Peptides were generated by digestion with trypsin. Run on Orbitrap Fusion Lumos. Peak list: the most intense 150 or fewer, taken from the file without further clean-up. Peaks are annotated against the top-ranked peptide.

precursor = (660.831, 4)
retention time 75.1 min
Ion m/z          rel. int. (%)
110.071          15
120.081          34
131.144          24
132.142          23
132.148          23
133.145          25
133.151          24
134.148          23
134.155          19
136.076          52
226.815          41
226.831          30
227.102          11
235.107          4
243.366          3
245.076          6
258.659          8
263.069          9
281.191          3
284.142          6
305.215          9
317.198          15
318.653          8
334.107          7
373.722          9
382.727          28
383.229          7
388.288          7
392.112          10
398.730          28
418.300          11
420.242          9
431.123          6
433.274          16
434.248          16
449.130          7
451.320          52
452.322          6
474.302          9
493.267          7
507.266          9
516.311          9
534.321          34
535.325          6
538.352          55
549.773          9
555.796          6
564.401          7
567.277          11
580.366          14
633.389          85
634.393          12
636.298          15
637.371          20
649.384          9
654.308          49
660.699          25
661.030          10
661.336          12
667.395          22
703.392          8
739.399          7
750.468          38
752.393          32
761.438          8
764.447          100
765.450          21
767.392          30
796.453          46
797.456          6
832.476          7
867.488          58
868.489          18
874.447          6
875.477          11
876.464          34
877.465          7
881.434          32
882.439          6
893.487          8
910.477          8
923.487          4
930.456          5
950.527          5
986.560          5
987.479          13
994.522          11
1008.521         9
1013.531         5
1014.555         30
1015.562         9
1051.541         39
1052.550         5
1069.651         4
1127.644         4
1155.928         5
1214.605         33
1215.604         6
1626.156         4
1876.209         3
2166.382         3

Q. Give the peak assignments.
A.
* 451.320 = y1 +K(+304.21)
* 538.352 = y2 +S
* 667.395 = y3 +E
* 764.447 = y4 +P
* 382.727 = y4²⁺
* 893.487 = y5 +E
* 1008.521 = y6 +D
* 433.274 = b1 +(+304.21)-Q
* 534.321 = b2 +T
* 633.389 = b3 +V
* 796.453 = b4 +Y
* 867.488 = b5 +A
* 1014.555 = b6 +F
* 1127.644 = b7 +L
* 649.384 = y3-H2O
* 373.722 = y4-H2O²⁺
* 875.477 = y5-H2O
* 876.464 = y5-NH3
* 516.311 = b2-H2O
* 986.560 = a6
* 227.102 = internal EP
* 235.107 = internal YA
* 245.076 = internal DE
* 263.069 = internal M(+15.99)D
* 334.107 = internal GEM(+15.99)
* 392.112 = internal EM(+15.99)D
* 120.081 = F immonium
* 136.076 = Y immonium
* 305.215 = intact tag
* 131.144 = tag reporter
* 132.142 = tag reporter
* 132.148 = tag reporter
* 133.145 = tag reporter
* 133.151 = tag reporter
* 134.148 = tag reporter
* 134.155 = tag reporter
* 383.229 = y4²⁺ 13C
* 452.322 = y1 13C
* 535.325 = b2 13C
* 634.393 = b3 13C
* 765.450 = y4 13C
* 797.456 = b4 13C
* 868.489 = b5 13C
* 877.465 = y5-NH3 13C
* 1015.562 = b6 13C

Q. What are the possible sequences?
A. (+304.21)-QTVYAFLGDGEM(+15.99)DEPESK(+304.21)
Assignment confidence: 99%
Likely interfering peptide: (+304.21)-DM(+15.99)SLYGLEDYTVVR, 3+, precursor 661.00. Ions: y4 474.302, b2 567.277, y5 637.371, b3 654.308, y6 752.393, b4 767.392, y7 881.434, b5 930.456, b6 987.479, y8 994.522, y9 1051.541, y10 1214.605